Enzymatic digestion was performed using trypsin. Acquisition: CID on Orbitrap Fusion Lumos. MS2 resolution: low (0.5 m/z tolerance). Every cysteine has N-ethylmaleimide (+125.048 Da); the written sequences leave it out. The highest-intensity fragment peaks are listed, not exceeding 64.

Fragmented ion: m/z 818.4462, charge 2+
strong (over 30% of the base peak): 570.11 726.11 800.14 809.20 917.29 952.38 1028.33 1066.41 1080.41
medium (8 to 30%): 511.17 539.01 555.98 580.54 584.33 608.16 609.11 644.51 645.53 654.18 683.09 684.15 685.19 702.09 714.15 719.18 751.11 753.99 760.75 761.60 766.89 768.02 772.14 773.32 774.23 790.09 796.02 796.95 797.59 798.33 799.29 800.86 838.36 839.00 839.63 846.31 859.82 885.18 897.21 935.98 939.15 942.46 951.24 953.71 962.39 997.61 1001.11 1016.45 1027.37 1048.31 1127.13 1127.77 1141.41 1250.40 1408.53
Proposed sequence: QVSAGIYAYLPLANR - high
PTMs: none; Chemical formula: C75H118N20O21; Share of listed intensity explained: 33%; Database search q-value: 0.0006; Observed mass: 1634.878 Da
Peaks accounted for: 570.11 (y5), 683.09 (y6 +L), 846.31 (y7 +Y), 917.29 (y8 +A), 1080.41 (y9 +Y), 1250.40 (y11 +GI), 1408.53 (y13 +SA), 555.98 (b6), 719.18 (b7 +Y), 1066.41 (b10 +AYL), 539.01 (b6-NH3), 772.14 (b8-H2O), 1048.31 (b10-H2O), 809.20 (p-H2O++), 773.32 (b8-H2O M+1)